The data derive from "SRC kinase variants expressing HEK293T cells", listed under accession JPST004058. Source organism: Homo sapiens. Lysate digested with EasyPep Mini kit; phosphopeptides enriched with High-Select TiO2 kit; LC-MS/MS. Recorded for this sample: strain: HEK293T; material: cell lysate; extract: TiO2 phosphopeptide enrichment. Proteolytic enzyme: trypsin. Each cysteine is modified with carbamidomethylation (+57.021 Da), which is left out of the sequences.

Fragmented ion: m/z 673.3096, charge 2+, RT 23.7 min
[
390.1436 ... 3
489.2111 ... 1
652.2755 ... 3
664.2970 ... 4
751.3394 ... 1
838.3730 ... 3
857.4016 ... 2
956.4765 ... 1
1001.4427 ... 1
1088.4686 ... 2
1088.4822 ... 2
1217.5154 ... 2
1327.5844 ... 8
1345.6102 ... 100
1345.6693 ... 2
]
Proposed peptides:
1. KESYSVYVY(+79.97)K (0.99)
Molecular formula: C60H89N12O21P | Precursor error: +3.2 ppm | Bonds covered: 8 of 9 | Residues whose order the peaks leave open: Y9-K10
Fragment assignments:
1345.6102 p
664.2970 p-H2O(2+)
652.2755 y4
838.3730 y6
390.1436 y2
1217.5154 y9
1088.4686 y8
857.4016 b7
489.2111 y3
956.4765 b8
1001.4427 y7
751.3394 y5